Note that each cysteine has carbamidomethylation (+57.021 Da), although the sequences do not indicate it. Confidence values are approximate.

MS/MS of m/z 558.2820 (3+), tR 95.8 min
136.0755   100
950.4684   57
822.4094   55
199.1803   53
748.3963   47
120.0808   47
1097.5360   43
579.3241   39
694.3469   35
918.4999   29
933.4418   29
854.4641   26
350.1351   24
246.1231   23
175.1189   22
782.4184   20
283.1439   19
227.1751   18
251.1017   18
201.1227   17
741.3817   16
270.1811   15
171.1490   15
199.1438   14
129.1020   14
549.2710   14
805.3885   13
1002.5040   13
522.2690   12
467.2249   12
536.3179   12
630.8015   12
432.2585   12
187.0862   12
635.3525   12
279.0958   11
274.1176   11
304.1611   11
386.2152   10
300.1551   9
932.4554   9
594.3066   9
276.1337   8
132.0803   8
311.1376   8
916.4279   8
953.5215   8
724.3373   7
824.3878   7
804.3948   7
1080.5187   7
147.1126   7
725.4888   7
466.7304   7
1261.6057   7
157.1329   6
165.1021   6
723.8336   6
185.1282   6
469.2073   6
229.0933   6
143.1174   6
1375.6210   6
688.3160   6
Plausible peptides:
- ILADYFQQDFKER (0.99)
PTMs: none; Monoisotopic mass: 1671.8257 Da; Intensity explained: 65%; Order not fixed by the main ion series: none
Peak assignments: 120.0808 is imm. F, 136.0755 is imm. Y, 157.1329 is internal-LA-CO, 175.1189 is y1, 185.1282 is internal-LA, 199.1803 is a2, 227.1751 is b2, 251.1017 is internal-DY-CO, 276.1337 is internal-FQ, 279.0958 is internal-DY, 283.1439 is internal-YF-CO, 300.1551 is internal-LAD, 304.1611 is y2, 311.1376 is internal-YF, 350.1351 is internal-ADY, 432.2585 is y3, 466.7304 is y7-H2O++, 467.2249 is y7-NH3++, 549.2710 is y8++, 579.3241 is y4, 630.8015 is y9++, 688.3160 is y10++, 694.3469 is y5, 723.8336 is y11++, 724.3373 is y11++ iso1, 804.3948 is y6-H2O, 805.3885 is y6-NH3, 822.4094 is y6, 932.4554 is y7-H2O, 933.4418 is y7-NH3, 950.4684 is y7, 1080.5187 is y8-NH3, 1097.5360 is y8, 1375.6210 is y10

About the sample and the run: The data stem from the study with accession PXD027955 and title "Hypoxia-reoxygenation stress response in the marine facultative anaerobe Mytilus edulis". Source organism: Mytilus edulis. Conditions of this sample: material: digestive gland mitochondria; extract: phosphoprotein enrichment; treatment: hypoxia-reoxygenation (10 min anoxia, 15 min reoxygenation). Protein digestion was performed with trypsin. The instrument in this experiment was Q Exactive.